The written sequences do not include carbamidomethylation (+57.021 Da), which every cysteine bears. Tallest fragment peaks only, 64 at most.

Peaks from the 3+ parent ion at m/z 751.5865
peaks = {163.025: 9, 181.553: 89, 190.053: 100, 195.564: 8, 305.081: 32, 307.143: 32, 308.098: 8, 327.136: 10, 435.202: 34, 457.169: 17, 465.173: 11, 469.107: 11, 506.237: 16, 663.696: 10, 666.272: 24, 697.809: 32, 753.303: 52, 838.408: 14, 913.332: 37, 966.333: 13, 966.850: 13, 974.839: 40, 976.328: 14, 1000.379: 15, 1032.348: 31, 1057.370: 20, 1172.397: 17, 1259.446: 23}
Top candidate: [Acetyl]-M[Oxidation]DPNCSCASDGSCSCAGACK (prob. 99%)
Modifications: acetylation on the N-terminus and oxidation on M1 | Elemental formula: C80H129N27O37S6 | Monoisotopic mass: 2251.7367 Da | Mass error: +0.4 ppm | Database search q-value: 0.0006 | Protein: Metallothionein-2 (Mt2, P02798) | Position in protein: 1-20 | Protein's organism: Mus musculus | Observed mass: 2251.738 Da | Order not fixed by the main ion series: P3-A8, S9-S12, G17-A18, C19-K20
Peak labels: 190.053 b1, 305.081 b2, 307.143 y2, 435.202 y4, 457.169 y8(2+), 506.237 y5, 666.272 y6, 753.303 y7, 913.332 y8, 966.333 y18-NH3(2+), 974.839 y18(2+), 1032.348 y19(2+), 1259.446 y12

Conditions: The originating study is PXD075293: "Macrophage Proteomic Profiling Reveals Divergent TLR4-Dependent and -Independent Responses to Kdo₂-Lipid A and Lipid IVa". The sample was prepared from Mus musculus. The sample: strain: immortalized bone-marrow-derived macrophages (iBMDM); material: cells; genotype: wild type; treatment: Pam3CSK4 priming then transfected Kdo2-lipid A (double stimulation); time: 6 h priming then 24 h transfection. Proteins were digested with trypsin. The peptide ions were fragmented by HCD; the mass spectrometer was LTQ Orbitrap Elite.